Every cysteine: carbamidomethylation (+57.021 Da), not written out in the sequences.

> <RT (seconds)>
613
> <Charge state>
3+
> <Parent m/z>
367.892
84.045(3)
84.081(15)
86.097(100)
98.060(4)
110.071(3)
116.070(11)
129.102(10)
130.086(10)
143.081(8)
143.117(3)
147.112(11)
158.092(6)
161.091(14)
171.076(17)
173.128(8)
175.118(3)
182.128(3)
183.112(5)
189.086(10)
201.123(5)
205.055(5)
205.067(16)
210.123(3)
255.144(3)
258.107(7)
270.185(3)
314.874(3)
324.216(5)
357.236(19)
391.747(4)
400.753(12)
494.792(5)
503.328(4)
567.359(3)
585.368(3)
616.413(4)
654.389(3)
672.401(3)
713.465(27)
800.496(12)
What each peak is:
immonium K-NH3	84.081
immonium L/I	86.097
y1-H2O	129.102
y1-NH3	130.086
y1	147.112
int(ST-CO)	161.091
int(ST-H2O)	171.076
a2	173.128
b2-H2O	183.112
int(ST)	189.086
b2	201.123
y6 2+	357.236
y7-H2O 2+	391.747
y7 2+	400.753
y9 2+	494.792
y4	503.328
int(PIR[Methyl]SV)	567.359
y5	616.413
y6	713.465
y7	800.496
Best candidate: ISTSPIR[Methyl]SVK
Probability: 85%
Other contenders: another sequence or form (15%)
Molecular formula: C48H88N14O15 | Share of listed intensity explained: 75% | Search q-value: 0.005 | Source protein: Titin (Ttn, A2ASS6) | Residues: 312-321 | Residues the ladder does not order: R7-V9

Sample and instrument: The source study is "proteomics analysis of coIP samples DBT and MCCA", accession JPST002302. The biological source of the sample is Mus musculus. Experimental condition: genotype: wild type; treatment: IgG control pull-down. Protein digestion was performed with trypsin. Peptides were fragmented with HCD and the spectra were recorded on Q Exactive.